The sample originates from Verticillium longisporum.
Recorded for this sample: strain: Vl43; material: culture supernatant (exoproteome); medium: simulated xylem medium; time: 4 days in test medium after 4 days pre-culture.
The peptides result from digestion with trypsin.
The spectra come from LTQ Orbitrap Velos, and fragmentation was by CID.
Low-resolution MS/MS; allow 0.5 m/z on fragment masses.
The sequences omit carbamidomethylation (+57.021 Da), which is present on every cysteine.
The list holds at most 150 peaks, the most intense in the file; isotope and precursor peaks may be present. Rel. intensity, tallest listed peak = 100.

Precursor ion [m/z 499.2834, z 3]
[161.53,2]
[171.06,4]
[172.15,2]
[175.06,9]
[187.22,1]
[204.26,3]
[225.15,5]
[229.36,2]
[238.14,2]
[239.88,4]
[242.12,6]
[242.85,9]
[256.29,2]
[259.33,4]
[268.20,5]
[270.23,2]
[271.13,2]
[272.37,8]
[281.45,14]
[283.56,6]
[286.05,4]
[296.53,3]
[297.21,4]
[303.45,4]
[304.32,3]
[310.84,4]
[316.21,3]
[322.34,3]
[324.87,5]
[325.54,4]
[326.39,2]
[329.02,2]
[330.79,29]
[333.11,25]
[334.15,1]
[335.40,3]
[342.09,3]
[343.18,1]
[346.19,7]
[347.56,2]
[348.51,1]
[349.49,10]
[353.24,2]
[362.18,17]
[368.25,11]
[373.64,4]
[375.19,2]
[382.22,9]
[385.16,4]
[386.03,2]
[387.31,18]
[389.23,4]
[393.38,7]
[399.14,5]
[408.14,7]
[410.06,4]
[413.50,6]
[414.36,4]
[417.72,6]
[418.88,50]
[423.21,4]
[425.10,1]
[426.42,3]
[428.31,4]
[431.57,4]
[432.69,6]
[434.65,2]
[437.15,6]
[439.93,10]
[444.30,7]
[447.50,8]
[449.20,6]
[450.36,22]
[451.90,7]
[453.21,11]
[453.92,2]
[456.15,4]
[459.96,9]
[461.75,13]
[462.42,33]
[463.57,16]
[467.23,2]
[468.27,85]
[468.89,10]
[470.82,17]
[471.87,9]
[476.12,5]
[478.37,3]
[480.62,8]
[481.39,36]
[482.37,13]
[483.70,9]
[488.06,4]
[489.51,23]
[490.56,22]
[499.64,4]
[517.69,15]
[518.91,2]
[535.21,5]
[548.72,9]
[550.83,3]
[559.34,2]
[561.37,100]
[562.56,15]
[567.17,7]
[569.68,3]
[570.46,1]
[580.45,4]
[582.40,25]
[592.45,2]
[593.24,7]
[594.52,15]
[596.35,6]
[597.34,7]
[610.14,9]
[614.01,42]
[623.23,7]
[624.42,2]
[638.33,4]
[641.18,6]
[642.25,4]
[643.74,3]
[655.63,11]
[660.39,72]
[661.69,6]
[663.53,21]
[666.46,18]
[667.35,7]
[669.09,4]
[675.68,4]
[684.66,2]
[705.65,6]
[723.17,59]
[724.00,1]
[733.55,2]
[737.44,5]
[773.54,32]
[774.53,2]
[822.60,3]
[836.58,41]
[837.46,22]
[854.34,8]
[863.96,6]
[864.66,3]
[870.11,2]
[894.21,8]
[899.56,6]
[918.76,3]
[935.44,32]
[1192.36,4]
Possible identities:
1. VAVPNELLVVEEGK, almost certain, 99%
Formula: C67H114N16O22
Bond coverage: 9 of 13
Neutral mass: 1494.828 Da
Stretches of unproven order: V1-A2, P4-N5, E6-L7, G13-K14
Ion assignments: y2+ (204.26), b3+ (270.23), y5++ (281.45), y3-NH3+ (316.21), y6++ (330.79), y3+ (333.11), b7++ (362.18), y7++ (387.31), b8++ (418.88), y4+ (462.42), b9++ (468.27), b5+ (481.39), b5+ isotope (482.37), y5+ (561.37), y5+ isotope (562.56), b11++ or a6+ (582.40), y11++ (614.01), y6+ (660.39), y12++ (663.53), b13-H2O++ (666.46), y7+ (773.54), y7+ isotope (774.53), b8+ (836.58), b8+ isotope (837.46)